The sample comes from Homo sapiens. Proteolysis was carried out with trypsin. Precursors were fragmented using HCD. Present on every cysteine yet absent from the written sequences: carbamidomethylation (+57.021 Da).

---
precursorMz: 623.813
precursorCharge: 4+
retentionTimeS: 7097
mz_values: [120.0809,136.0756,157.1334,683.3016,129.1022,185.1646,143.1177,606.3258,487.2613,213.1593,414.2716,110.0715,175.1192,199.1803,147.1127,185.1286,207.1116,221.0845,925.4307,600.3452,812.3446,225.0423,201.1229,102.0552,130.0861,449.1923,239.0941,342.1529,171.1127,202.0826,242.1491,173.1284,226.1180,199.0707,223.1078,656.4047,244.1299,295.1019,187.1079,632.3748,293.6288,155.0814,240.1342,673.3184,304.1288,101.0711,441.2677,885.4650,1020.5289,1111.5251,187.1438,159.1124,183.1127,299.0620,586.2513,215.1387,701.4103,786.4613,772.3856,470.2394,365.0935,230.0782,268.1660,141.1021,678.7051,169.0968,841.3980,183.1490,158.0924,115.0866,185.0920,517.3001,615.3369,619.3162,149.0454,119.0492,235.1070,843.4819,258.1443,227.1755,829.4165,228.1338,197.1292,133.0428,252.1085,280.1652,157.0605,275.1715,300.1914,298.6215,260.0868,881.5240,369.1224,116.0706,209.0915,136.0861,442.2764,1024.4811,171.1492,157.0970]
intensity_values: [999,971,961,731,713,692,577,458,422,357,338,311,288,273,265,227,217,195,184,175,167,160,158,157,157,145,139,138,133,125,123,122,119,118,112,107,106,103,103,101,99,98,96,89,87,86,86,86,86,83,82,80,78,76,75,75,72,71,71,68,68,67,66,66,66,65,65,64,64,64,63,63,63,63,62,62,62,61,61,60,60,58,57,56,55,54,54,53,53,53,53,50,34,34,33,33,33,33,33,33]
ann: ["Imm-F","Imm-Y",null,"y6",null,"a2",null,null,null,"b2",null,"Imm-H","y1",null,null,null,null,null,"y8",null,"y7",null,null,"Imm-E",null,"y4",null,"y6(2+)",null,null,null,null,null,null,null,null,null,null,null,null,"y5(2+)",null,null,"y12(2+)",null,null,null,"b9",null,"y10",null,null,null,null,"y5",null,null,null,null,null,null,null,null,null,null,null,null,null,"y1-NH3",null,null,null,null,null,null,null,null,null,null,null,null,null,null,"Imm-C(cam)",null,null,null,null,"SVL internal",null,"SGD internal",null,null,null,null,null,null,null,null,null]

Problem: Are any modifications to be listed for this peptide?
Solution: No modification to report.

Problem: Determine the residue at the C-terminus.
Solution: Arginine, written R.

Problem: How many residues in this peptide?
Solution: Its length is 23 residues.

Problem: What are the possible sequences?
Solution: VLVADKSGDVYSFSVLEPHGCGR, 99%

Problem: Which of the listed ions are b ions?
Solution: b2 and b9.